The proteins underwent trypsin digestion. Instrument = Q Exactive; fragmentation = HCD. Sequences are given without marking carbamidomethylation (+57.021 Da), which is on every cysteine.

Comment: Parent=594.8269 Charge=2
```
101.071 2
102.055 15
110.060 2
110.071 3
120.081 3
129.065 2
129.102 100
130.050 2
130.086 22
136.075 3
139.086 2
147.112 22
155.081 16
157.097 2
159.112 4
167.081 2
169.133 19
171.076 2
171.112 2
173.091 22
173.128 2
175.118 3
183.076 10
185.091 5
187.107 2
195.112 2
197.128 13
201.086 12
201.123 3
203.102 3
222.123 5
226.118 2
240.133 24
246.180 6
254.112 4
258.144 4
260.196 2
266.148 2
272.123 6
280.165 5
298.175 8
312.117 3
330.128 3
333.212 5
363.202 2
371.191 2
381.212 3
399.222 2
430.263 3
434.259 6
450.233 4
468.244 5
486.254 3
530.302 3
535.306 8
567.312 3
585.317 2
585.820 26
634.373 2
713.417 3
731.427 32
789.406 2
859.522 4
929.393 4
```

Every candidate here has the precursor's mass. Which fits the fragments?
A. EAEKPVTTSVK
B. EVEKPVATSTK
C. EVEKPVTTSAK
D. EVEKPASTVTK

A = EAEKPVTTSVK.

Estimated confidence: high, 99%
Annotation: a_1 (102.055), y_1-18 (129.102), y_1-17 (130.086), y_1 (147.112), internal SV-28 (159.112), internal PV-28 (169.133), a_2 (173.091), internal VT-28 (173.128), b_2-18 (183.076), internal TT-18 (185.091), internal SV (187.107), internal PV (197.128), b_2 (201.086), internal VT (201.123), internal TT (203.102), internal EK-18 (240.133), y_2 (246.180), internal EK (258.144), internal PVT-18 (280.165), internal PVT (298.175), b_3-18 (312.117), b_3 (330.128), y_3 (333.212), internal PVTT (399.222), y_8(2+) (430.263), y_4 (434.259), internal PVTTS (486.254), y_10(2+) (530.302), y_5 (535.306), p-18(2+) (585.820), y_6 (634.373), y_7-18 (713.417), y_7 (731.427), y_8 (859.522)